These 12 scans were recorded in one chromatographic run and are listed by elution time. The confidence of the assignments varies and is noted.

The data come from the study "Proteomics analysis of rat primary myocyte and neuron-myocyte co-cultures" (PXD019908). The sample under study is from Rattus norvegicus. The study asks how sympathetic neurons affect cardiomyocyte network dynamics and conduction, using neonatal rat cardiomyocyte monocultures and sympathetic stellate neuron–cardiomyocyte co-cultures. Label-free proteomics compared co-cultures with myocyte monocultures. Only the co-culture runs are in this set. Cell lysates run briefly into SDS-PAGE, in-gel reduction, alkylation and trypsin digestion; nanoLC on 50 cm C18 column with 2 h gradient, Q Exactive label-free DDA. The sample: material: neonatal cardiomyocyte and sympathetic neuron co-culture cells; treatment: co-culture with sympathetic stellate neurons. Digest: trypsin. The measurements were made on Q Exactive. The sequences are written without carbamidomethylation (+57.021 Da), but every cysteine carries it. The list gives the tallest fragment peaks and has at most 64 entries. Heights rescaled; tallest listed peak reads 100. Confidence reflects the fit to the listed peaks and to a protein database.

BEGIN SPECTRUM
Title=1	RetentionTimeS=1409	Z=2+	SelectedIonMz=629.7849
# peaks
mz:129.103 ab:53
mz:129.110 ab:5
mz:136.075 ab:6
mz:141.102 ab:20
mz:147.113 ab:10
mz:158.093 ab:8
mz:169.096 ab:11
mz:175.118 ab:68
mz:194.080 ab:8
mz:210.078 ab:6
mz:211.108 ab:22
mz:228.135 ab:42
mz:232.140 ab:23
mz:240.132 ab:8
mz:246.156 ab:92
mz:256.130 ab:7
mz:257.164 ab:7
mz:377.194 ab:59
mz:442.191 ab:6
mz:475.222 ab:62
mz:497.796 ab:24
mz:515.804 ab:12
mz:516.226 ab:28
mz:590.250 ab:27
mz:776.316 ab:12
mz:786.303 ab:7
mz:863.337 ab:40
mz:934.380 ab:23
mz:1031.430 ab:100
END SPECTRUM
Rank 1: VQPASGEN[Deamidated]GGDAR
Probability correct: 99%
Residues whose order the peaks leave open: V1-Q2, G6-E7, G9-D11
Peak assignments:
175.118  y_1+
246.156  y_2+
475.222  y_5+
590.250  y_6+
776.316  y_8+
863.337  y_9+
934.380  y_10+
1031.430  y_11+
516.226  y_11++
228.135  b_2+
158.093  y_1-NH3+
211.108  b_2-NH3+
141.102  internal PA-CO
169.096  internal PA
256.130  internal PAS
442.191  internal PASGE

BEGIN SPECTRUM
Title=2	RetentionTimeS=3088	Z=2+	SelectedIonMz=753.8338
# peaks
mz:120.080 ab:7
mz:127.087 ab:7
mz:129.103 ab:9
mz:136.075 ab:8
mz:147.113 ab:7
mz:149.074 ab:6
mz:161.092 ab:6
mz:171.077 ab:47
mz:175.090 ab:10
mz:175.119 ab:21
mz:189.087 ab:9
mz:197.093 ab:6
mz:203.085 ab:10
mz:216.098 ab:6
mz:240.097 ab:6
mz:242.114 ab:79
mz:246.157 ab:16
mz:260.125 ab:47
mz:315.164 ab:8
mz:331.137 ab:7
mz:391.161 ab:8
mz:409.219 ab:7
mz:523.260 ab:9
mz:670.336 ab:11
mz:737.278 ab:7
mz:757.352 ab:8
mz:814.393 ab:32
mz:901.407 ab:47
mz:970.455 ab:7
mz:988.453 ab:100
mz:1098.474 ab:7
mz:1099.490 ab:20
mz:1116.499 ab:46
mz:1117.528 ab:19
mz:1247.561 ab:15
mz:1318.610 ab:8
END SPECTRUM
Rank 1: STAMQSSGSFNYAR
Probability correct: 99%
Residues whose order the peaks leave open: S1-T2
Peak assignments:
175.119  y_1+
246.157  y_2+
409.219  y_3+
523.260  y_4+
670.336  y_5+
757.352  y_6+
814.393  y_7+
901.407  y_8+
988.453  y_9+
1116.499  y_10+
1247.561  y_11+
1318.610  y_12+
189.087  b_2+
260.125  b_3+
391.161  b_4+
970.455  y_9-H2O+
1099.490  y_10-NH3+
171.077  b_2-H2O+
242.114  b_3-H2O+
161.092  a_2+
175.090  internal AM-CO
203.085  internal AM
216.098  internal QS
120.080  immonium F
136.075  immonium Y

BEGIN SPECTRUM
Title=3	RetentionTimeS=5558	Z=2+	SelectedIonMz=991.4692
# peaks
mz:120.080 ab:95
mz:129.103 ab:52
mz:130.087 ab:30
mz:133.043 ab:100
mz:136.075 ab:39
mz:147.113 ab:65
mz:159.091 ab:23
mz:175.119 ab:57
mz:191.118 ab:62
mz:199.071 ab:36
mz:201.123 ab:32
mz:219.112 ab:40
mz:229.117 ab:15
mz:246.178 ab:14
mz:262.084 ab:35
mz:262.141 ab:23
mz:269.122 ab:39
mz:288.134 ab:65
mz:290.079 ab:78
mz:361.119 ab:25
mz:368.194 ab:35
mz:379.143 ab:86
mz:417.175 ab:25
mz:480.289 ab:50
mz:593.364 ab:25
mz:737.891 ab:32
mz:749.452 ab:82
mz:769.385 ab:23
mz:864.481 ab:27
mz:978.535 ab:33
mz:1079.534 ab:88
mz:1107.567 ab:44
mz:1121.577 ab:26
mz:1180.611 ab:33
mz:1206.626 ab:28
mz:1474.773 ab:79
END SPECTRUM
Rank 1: AFCEPGNVENN[Deamidated]GVLSFVK
Probability correct: 98%
Residues whose order the peaks leave open: A1-F2, P5-N7, G12-V13, S15-F16
Peak assignments:
147.113  y_1+
246.178  y_2+
480.289  y_4+
593.364  y_5+
749.452  y_7+
864.481  y_8+
978.535  y_9+
1107.567  y_10+
1206.626  y_11+
1474.773  y_14+
737.891  y_14++
219.112  b_2+
379.143  b_3+
129.103  y_1-H2O+
130.087  y_1-NH3+
191.118  a_2+
201.123  internal LS
229.117  internal VE
262.084  internal CE-CO
269.122  internal PGN
290.079  internal CE
368.194  internal PGNV
120.080  immonium F
133.043  immonium C(cam)

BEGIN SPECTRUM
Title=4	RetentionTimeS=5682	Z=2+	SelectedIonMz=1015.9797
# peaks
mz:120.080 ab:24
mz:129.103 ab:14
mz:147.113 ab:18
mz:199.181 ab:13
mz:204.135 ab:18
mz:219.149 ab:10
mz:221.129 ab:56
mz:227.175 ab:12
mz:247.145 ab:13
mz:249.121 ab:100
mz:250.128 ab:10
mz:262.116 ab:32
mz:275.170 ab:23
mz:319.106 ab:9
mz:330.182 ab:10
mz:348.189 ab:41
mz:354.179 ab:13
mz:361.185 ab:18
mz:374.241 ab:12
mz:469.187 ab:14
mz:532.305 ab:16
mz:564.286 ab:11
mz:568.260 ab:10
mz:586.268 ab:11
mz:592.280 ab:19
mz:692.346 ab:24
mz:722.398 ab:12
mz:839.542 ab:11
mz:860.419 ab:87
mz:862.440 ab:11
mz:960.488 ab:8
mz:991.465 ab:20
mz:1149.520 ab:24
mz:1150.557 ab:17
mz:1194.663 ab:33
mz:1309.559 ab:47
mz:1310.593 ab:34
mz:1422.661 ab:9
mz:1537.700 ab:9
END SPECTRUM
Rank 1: TFVFNICGTMPACGTVAGK
Probability correct: 99%
Residues whose order the peaks leave open: T1-F2, F4-N5, G8-T9, P11-A12, G14-T15
Peak assignments:
147.113  y_1+
204.135  y_2+
275.170  y_3+
374.241  y_4+
532.305  y_6+
692.346  y_7+
860.419  y_9+
991.465  y_10+
1149.520  y_12+
1309.559  y_13+
1422.661  y_14+
249.121  b_2+
348.189  b_3+
722.398  b_6+
129.103  y_1-H2O+
330.182  b_3-H2O+
592.280  b_5-NH3+
221.129  a_2+
219.149  internal FV-CO
247.145  internal FV
262.116  internal FN
319.106  internal CGT
361.185  internal VFN
120.080  immonium F

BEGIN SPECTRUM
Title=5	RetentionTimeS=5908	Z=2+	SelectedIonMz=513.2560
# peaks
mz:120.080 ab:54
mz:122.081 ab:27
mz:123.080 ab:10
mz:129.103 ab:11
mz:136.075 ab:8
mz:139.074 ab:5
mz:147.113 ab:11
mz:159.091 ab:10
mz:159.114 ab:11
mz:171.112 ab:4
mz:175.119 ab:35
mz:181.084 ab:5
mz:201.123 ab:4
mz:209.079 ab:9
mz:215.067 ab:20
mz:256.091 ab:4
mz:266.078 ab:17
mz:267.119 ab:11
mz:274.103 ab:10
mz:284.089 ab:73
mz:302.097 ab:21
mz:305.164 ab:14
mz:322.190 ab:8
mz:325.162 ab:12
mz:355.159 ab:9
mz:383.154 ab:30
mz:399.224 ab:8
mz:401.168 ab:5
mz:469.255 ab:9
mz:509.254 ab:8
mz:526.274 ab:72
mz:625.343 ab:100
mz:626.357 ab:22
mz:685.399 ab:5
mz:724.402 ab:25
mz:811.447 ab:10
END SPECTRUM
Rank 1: [Formyl]-DASVVGFFR
Probability correct: 90%
Residues whose order the peaks leave open: D1-A2
Peak assignments:
175.119  y_1+
322.190  y_2+
469.255  y_3+
526.274  y_4+
625.343  y_5+
724.402  y_6+
811.447  y_7+
215.067  b_2+
302.097  b_3+
401.168  b_4+
305.164  y_2-NH3+
509.254  y_4-NH3+
284.089  b_3-H2O+
383.154  b_4-H2O+
274.103  a_3+
120.080  immonium F

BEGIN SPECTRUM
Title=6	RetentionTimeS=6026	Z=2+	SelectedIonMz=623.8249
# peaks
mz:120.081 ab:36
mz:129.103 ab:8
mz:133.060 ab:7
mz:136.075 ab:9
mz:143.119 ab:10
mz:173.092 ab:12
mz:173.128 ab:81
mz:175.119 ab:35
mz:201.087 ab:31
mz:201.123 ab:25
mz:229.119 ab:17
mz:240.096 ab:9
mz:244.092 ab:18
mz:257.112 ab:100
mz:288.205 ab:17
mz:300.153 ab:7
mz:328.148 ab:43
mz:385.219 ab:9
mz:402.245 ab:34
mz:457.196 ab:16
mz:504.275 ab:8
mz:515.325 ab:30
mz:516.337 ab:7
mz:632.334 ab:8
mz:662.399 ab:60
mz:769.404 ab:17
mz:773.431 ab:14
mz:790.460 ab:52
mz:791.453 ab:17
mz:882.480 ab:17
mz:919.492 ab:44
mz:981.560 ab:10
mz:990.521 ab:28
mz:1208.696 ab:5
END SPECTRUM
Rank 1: [Formyl]-EVAEQFLNIR
Probability correct: 90%
Residues whose order the peaks leave open: E1-V2
Peak assignments:
175.119  y_1+
288.205  y_2+
402.245  y_3+
515.325  y_4+
662.399  y_5+
790.460  y_6+
919.492  y_7+
990.521  y_8+
257.112  b_2+
328.148  b_3+
457.196  b_4+
385.219  y_3-NH3+
773.431  y_6-NH3+
229.119  a_2+
300.153  a_3+
173.092  internal AE-CO
201.087  internal AE
120.081  immonium F

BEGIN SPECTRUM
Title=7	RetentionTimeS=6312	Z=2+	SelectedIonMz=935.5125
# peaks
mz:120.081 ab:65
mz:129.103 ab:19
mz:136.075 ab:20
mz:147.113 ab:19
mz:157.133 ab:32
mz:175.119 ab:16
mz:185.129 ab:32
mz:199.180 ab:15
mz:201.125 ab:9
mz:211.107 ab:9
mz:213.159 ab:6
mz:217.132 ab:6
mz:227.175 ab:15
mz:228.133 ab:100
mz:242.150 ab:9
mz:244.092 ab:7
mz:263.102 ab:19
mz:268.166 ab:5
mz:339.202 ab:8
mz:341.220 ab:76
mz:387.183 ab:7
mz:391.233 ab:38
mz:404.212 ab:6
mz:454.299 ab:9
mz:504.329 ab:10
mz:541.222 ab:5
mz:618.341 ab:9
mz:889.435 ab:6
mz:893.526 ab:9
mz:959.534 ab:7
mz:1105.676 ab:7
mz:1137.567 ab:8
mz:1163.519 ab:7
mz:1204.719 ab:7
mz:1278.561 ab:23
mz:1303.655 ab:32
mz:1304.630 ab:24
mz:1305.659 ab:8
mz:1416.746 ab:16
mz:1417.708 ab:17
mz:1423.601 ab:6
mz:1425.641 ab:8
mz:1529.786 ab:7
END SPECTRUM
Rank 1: VQLLLN[Deamidated]GGDVLETLQEK
Probability correct: 90%
Residues whose order the peaks leave open: V1-Q2, N6-D9, V10-E12, T13-L14, Q15-E16
Peak assignments:
147.113  y_1+
404.212  y_3+
618.341  y_5+
959.534  y_8+
1303.655  y_12+
1416.746  y_13+
1529.786  y_14+
228.133  b_2+
341.220  b_3+
454.299  b_4+
129.103  y_1-H2O+
387.183  y_3-NH3+
211.107  b_2-NH3+

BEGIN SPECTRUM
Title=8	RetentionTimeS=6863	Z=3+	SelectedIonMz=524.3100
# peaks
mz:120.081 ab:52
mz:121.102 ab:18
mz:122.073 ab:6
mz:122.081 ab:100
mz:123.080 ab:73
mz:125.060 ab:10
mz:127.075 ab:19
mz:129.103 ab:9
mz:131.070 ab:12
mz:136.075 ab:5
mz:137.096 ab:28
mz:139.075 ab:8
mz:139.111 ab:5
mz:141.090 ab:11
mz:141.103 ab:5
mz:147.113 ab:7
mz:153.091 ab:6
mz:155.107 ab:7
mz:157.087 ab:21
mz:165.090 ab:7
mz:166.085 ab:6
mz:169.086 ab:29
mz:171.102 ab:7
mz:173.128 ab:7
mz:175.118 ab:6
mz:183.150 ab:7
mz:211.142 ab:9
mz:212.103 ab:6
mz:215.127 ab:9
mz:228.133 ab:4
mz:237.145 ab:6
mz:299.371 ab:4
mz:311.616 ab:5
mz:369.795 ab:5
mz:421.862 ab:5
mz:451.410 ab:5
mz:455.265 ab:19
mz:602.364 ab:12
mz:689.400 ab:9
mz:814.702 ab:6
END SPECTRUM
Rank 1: VQLNTANVKTTKPR selected as M+1
Probability correct: 35%
Alternative assignments: LALSLGVDIISSVQR, probability 10%; something unlisted, probability 55%
The evidence is split between these peptides.
Peak assignments (first sequence):
175.118  y_1+
602.364  y_5+
228.133  b_2+
455.265  b_4+
689.400  b_13-H2O++

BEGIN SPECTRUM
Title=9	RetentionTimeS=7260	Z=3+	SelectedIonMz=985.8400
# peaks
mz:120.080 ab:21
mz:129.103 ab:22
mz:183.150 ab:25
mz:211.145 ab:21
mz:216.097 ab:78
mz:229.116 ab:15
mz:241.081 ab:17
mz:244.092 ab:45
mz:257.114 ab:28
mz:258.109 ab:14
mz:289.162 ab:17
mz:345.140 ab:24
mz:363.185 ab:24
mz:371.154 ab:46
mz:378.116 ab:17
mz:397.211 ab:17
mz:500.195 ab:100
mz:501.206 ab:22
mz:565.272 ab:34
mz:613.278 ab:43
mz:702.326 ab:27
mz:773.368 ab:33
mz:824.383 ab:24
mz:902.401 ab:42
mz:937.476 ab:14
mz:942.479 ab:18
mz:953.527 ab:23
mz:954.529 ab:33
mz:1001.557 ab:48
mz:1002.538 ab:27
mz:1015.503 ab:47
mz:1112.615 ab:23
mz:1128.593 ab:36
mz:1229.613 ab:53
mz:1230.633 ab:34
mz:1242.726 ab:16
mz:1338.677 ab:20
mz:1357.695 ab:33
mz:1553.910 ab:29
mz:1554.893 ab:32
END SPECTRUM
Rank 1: SQEEAEGPLADLCPTILKPLVDTISEK selected as M+2
Probability correct: 90%
Residues whose order the peaks leave open: S1-Q2, E4-C13, P14-I16, L17-K18, P19-D22, T23-I24, S25-K27
Peak assignments:
363.185  y_3+
289.162  y_5++
1001.557  y_9+
1242.726  y_11+
1553.910  y_14+
216.097  b_2+
345.140  b_3+
129.103  y_1-H2O+
1112.615  y_10-NH3+
258.109  internal AEG

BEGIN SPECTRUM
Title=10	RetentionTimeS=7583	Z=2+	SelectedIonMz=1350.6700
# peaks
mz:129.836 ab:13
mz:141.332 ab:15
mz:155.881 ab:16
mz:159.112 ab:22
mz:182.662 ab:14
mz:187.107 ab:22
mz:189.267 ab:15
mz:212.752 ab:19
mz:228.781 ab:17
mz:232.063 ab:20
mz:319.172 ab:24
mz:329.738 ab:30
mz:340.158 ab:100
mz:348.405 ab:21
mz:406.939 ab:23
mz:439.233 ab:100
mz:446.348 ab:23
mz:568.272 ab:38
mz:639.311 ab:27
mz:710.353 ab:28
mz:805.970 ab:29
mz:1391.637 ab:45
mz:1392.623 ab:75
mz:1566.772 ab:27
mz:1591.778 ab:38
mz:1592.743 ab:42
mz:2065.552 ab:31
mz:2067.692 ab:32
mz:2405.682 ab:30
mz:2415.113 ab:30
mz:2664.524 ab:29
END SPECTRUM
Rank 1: SVVPGGGAVEAALSIYLEN[Deamidated]YATSMGSR
Probability correct: 35%
Alternative assignments: SVVPGGGAVEAALSIYLENYATSMGSR selected as M+1, probability 15%; something unlisted, probability 50%
The 1 Da shift has two readings: isotope or deamidation.
Peak assignments (first sequence):
319.172  y_3+
1392.623  y_12+
1592.743  y_14+
2415.113  y_24+
187.107  b_2+
159.112  a_2+
340.158  internal PGGGA
439.233  internal PGGGAV

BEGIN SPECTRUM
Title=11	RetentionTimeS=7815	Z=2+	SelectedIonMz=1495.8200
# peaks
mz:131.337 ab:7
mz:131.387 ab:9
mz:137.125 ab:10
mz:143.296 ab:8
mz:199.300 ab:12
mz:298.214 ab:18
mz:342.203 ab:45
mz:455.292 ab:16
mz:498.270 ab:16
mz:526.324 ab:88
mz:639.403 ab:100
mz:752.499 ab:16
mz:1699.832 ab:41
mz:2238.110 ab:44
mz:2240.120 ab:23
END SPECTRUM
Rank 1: EVLLALLPELSIPAHQNYADWLQEVK selected as M+1
Probability correct: 55%
Alternative assignments: something unlisted, probability 45%
Peak assignments:
2238.110  y_19+
342.203  b_3+
455.292  b_4+
526.324  b_5+
639.403  b_6+
752.499  b_7+
298.214  internal LLA

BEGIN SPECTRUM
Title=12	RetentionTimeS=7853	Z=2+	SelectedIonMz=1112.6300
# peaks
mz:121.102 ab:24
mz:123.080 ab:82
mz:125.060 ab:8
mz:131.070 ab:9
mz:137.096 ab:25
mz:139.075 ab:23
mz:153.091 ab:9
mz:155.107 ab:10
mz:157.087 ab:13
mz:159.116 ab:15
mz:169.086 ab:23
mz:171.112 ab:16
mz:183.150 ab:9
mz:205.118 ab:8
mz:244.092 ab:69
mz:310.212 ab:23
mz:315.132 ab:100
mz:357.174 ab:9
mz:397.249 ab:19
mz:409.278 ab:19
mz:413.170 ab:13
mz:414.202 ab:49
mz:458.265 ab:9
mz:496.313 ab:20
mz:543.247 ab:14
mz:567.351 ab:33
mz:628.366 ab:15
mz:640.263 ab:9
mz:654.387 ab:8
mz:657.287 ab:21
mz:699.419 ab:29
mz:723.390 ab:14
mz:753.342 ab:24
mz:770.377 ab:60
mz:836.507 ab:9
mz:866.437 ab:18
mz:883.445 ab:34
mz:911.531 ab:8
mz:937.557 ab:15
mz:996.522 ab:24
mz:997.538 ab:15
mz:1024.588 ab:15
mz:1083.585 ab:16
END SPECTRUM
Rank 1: DQAVENILLSPLVVASSLGLVS
Probability correct: 90%
Residues whose order the peaks leave open: D1-Q2, P11-L20, V21-S22
Peak assignments:
205.118  y_2+
244.092  b_2+
315.132  b_3+
414.202  b_4+
543.247  b_5+
657.287  b_6+
770.377  b_7+
883.445  b_8+
996.522  b_9+
1083.585  b_10+
640.263  b_6-NH3+
753.342  b_7-NH3+
866.437  b_8-NH3+
171.112  internal AV
310.212  internal PLV
397.249  internal SPLV
567.351  internal PLVVAS